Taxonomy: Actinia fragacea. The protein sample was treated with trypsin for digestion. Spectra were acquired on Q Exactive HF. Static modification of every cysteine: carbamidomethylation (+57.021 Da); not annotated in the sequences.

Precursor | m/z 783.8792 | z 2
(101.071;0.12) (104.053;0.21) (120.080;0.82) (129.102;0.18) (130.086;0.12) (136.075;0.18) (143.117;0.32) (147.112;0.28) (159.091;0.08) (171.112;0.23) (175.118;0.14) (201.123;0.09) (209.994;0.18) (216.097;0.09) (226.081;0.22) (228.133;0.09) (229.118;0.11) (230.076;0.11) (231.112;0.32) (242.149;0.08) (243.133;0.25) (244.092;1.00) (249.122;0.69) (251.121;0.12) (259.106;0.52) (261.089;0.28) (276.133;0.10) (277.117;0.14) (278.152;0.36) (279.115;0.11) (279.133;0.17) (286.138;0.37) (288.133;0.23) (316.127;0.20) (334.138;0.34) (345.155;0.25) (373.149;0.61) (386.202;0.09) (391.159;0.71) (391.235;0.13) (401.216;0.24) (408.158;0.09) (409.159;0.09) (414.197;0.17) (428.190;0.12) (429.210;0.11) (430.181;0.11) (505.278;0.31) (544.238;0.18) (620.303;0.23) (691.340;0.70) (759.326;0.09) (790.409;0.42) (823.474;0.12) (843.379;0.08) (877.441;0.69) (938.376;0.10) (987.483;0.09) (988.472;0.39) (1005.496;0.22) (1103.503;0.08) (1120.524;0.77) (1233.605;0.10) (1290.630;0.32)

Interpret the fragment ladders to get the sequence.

The precursor has m/z 783.8792 and charge 2+, which gives a neutral mass of 1565.744 Da.

y ladder from the C-terminus, baseline water + proton = 19.018:
y1 147.112: +128.094 = K
y2 278.152: +131.040 = M
y3 391.235: +113.083 = L/I
y4 505.278: +114.043 = N
y5 620.303: +115.025 = D
y6 691.340: +71.037 = A
y7 790.409: +99.069 = V
y8 877.441: +87.032 = S
y9 1005.496: +128.055 = Q
y10 1120.524: +115.028 = D
y11 1233.605: +113.081 = L/I
y12 1290.630: +57.025 = G
The whole peptide (MH+) lies 276.12 above the last y ion, matching a gap consistent with E + F

b series from the N-terminal end, starting value H+ (1.007):
b2 277.117: +276.110 = a gap consistent with E + F
b3 334.138: +57.021 = G

So far the sequence reads {276.110}GLDQSVADNLMK, with masses in place of the unread parts. L is written for L/I.

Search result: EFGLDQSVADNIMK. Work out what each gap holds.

EF weighs 276.111, for the gap of 276.110.
Whole peptide: calculated 1565.740 Da, measured 1565.744.

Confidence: 99%
Peak labels: 147.112 is y1 | 278.152 is y2 | 391.235 is y3 | 505.278 is y4 | 620.303 is y5 | 691.340 is y6 | 790.409 is y7 | 877.441 is y8 | 1005.496 is y9 | 1120.524 is y10 | 1233.605 is y11 | 1290.630 is y12 | 277.117 is b2 | 334.138 is b3 | 129.102 is y1-H2O | 130.086 is y1-NH3 | 987.483 is y9-H2O | 988.472 is y9-NH3 | 1103.503 is y10-NH3 | 259.106 is b2-H2O | 316.127 is b3-H2O | 429.210 is b4-H2O | 544.238 is b5-H2O | 759.326 is b7-H2O | 249.122 is a2 | 143.117 is GL-CO internal | 171.112 is GL internal | 201.123 is LD-CO internal | 216.097 is QS internal | 228.133 is NI internal | 229.118 is LD internal | 230.076 is DN internal | 244.092 is DQ internal | 286.138 is GLD internal | 386.202 is QSVA internal | 414.197 is GLDQ internal | 101.071 is immonium Q | 104.053 is immonium M | 120.080 is immonium F